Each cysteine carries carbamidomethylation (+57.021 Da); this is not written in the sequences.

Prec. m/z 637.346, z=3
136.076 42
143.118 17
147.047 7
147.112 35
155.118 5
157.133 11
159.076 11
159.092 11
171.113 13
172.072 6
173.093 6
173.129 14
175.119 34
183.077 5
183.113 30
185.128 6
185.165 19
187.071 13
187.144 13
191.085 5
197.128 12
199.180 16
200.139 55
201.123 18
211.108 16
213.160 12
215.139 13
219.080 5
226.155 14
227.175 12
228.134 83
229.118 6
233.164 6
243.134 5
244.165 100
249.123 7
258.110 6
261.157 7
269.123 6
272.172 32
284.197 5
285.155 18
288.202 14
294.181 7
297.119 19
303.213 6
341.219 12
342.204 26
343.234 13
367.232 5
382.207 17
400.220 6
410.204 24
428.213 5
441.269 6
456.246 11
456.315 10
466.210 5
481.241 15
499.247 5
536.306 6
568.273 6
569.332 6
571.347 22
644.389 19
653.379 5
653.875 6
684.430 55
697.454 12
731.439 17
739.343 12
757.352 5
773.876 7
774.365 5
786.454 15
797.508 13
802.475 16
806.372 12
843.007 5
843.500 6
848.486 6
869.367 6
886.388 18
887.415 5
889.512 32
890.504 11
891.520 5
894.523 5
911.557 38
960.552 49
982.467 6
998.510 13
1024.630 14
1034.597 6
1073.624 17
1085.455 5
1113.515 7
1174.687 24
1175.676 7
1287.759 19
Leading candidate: EAGGLASNGEINILDIVPK
Match probability: 99%
Lower-ranked matches: none close
Modified residues: none | Formula: C83H140N22O29 | Monoisotopic mass: 1909.0157 Da | Bond coverage: 13 of 18 | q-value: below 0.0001 | From protein: Fructose-1,6-bisphosphatase isozyme 2 (100114529, A0A7M7IPB6) | Protein positions: 293-311 | Stretches of unproven order: E1-G3, G4-L5, S7-G9
Fragment assignments: 147.112: y1+, 173.093: a2+, 183.077: b2-H2O+, 226.155: y2-H2O+, 244.165: y2+, 258.110: b3+, 297.119: b4-H2O+, 342.204: internal-ILD, 343.234: y3+, 400.220: a5+, 410.204: b5-H2O+, 428.213: b5+, 441.269: internal-LDIV, 456.246: internal-NILD, 456.315: y4+, 481.241: b6-H2O+, 499.247: b6+, 568.273: b7-H2O+, 571.347: y5+, 653.875: y12-H2O++, 684.430: y6+, 739.343: b9-H2O+, 757.352: b9+, 797.508: y7+, 869.367: b10-NH3+, 886.388: b10+, 894.523: y8-NH3+, 911.557: y8+, 1024.630: y9+, 1113.515: b12+
Probably mixed in: INLNGILTIASASLVEKR (3+), giving 175.119: y1+, 228.134: b2+, 303.213: y2+, 341.219: b3+, 731.439: y6+, 802.475: y7+, 889.512: y8+, 960.552: y9+, 1073.624: y10+, 1287.759: y12+

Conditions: Taxonomy: Nasonia vitripennis. Cleaved with trypsin. Analysis was carried out on Q Exactive HF.